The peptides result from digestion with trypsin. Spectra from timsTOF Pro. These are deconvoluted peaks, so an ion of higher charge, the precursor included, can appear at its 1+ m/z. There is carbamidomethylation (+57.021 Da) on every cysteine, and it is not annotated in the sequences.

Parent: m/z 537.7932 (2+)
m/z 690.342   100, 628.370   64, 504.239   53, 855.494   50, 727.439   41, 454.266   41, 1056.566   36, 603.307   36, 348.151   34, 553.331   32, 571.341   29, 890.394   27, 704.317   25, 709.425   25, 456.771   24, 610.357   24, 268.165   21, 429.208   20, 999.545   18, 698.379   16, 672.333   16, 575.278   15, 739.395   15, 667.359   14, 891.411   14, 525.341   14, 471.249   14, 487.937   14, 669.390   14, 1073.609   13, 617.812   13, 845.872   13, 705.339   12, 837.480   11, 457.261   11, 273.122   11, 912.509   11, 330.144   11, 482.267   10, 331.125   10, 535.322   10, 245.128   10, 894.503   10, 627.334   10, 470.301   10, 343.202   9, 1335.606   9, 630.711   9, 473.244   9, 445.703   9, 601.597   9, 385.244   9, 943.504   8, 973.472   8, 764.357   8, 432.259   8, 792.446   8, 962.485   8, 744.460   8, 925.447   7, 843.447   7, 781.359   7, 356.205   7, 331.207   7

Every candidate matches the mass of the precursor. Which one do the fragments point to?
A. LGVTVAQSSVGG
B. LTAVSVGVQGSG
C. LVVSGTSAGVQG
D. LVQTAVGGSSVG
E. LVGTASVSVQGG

LTAVSVGVQGSG, candidate B.

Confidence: confident
Marked peaks: 348.15 (y4), 504.24 (y6 +GV), 603.31 (y7 +V), 690.34 (y8 +S), 385.24 (b4), 571.34 (b6 +SV), 628.37 (b7 +G), 727.44 (b8 +V), 855.49 (b9 +Q), 912.51 (b10 +G), 999.55 (b11 +S), 330.14 (y4-H2O), 331.13 (y4-NH3), 429.21 (y5-H2O), 672.33 (y8-H2O), 268.17 (b3-H2O), 454.27 (b5-H2O), 553.33 (b6-H2O), 610.36 (b7-H2O), 709.43 (b8-H2O), 837.48 (b9-H2O), 894.50 (b10-H2O)